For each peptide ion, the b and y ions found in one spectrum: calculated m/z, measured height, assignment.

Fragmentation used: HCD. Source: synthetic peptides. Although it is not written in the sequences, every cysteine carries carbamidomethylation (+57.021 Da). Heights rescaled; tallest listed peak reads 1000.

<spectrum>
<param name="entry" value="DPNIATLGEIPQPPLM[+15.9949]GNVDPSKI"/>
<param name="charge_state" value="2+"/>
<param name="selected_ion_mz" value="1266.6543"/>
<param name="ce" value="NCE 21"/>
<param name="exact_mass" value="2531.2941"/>
<mz>440.214 444.282 511.251 559.309 612.299 725.383 754.893 782.404 829.441 911.447 976.477 1011.532 1024.531 1047.051 1160.615 1209.141 1249.642 1283.666 1508.778 1621.862</mz>
<abundance>86 198 114 103 107 210 16 61 69 387 32 21 1000 39 61 37 299 398 355 26</abundance>
<label>"b4" "y4" "b5" "y5" "b6" "b7" "y14^2+" "b8" "y8" "b9" "y9" "y19^2+" "b10" "y20^2+" "y22^2+" "y23^2+" "b12" "y12" "y14" "y15"</label>
</spectrum>

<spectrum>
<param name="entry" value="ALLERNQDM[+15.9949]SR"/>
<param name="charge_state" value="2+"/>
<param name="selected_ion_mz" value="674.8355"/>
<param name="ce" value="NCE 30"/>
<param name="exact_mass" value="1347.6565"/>
<mz>175.119 185.128 262.151 298.213 409.186 461.712 583.356 652.272 697.399 766.315 940.485 1087.520 1174.552</mz>
<abundance>181 191 78 64 508 199 71 32 28 95 1000 38 29</abundance>
<label>"y1" "b2" "y2" "b3" "y3" "y7^2+" "b5" "y5" "b6" "y6" "b8" "b9" "b10"</label>
</spectrum>

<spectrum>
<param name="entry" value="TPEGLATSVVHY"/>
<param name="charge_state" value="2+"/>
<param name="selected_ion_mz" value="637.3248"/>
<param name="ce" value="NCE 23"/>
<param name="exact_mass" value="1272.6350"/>
<mz>182.081 199.108 319.140 328.150 385.172 418.208 498.256 517.277 538.275 546.788 569.293 586.801 604.309 670.341 705.357 776.394 856.441 889.478 946.499 955.509 1075.542 1092.568</mz>
<abundance>513 241 432 206 138 98 358 84 79 733 173 1000 165 50 354 668 75 172 434 199 281 143</abundance>
<label>"y1" "b2" "y2" "b3" "b4" "y3" "b5" "y4" "y10^2+" "b11^2+" "b6" "y11^2+" "y5" "b7" "y6" "y7" "b9" "y8" "y9" "b10" "y10" "b11"</label>
</spectrum>

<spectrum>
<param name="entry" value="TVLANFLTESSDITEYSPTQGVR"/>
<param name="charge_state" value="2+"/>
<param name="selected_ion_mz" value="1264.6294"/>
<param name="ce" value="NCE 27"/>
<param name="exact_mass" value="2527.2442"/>
<mz>175.119 201.123 274.187 314.207 331.209 385.245 459.267 499.287 560.315 646.356 657.368 744.400 759.440 860.488 907.463 989.530 1036.506 1072.511 1076.562 1137.553 1164.571 1250.638 1278.621 1365.664 1391.705 1452.697 1492.753 1539.729 1621.796 1668.771 1769.819 1882.903</mz>
<abundance>167 154 33 174 237 94 67 96 24 286 959 1000 129 57 478 93 323 23 67 726 14 253 98 257 54 304 14 550 17 272 445 190</abundance>
<label>"y1" "b2" "y2" "b3" "y3" "b4" "y4" "b5" "y5" "b6" "y6" "y7" "b7" "b8" "y8" "b9" "y9" "y19^2+" "b10" "y10" "y21^2+" "y11" "b12" "y12" "b13" "y13" "b14" "y14" "b15" "y15" "y16" "y17"</label>
</spectrum>

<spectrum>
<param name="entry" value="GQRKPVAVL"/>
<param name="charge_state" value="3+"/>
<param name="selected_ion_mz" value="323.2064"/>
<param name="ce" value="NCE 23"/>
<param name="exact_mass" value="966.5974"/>
<mz>132.102 186.087 231.170 284.172 333.706 342.188 369.224 418.759 470.283 567.336 666.405 737.442</mz>
<abundance>886 76 16 30 302 55 1000 804 83 20 296 174</abundance>
<label>"y1" "b2" "y2" "b5^2+" "b6^2+" "b3" "b7^2+" "b8^2+" "b4" "b5" "b6" "b7"</label>
</spectrum>

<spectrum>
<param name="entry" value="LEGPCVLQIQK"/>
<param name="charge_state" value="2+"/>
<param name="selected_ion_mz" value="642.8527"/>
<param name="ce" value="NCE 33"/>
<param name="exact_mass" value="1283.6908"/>
<mz>147.113 243.134 275.171 300.155 388.255 444.752 493.279 516.314 521.789 557.239 586.311 629.398 656.307 728.466 888.497 897.450 985.550 1010.534 1042.571 1171.614</mz>
<abundance>428 580 360 159 424 51 975 478 448 25 18 1000 116 606 512 98 258 27 838 99</abundance>
<label>"y1" "b2" "y2" "b3" "y3" "y7^2+" "y8^2+" "y4" "y9^2+" "b5" "y10^2+" "y5" "b6" "y6" "y7" "b8" "y8" "b9" "y9" "y10"</label>
</spectrum>

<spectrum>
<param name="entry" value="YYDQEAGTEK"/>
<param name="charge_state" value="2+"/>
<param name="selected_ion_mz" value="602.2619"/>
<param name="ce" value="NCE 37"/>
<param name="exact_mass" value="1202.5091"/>
<mz>147.113 276.155 327.134 377.203 434.225 442.161 505.262 634.304 762.363 877.390 1040.453</mz>
<abundance>307 223 190 277 650 111 763 371 237 1000 287</abundance>
<label>"y1" "y2" "b2" "y3" "y4" "b3" "y5" "y6" "y7" "y8" "y9"</label>
</spectrum>